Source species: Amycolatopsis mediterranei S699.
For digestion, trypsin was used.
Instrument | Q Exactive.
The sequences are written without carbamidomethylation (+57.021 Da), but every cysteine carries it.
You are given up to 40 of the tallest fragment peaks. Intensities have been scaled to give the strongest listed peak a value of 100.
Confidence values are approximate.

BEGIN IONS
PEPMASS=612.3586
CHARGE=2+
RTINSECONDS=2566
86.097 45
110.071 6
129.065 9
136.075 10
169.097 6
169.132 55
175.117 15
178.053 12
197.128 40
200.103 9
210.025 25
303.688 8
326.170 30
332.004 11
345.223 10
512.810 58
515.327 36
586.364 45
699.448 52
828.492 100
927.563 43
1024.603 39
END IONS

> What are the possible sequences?
1. AGAPVELAGIAVR | 99%

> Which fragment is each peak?
immonium L/I: 86.097
b2: 129.065
internal AP: 169.097
internal PV-CO: 169.132
y1: 175.117
internal PV: 197.128
b3: 200.103
internal PVE: 326.170
y3: 345.223
y10^2: 512.810
y5: 515.327
y6: 586.364
y7: 699.448
y8: 828.492
y9: 927.563
y10: 1024.603

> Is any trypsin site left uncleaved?
None present.

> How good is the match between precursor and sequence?
The deviation from the calculated m/z of 612.3590 is -0.6 ppm.

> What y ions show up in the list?
y1, y3, y5, y6, y7, y8, y9 and y10.

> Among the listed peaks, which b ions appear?
b2 and b3.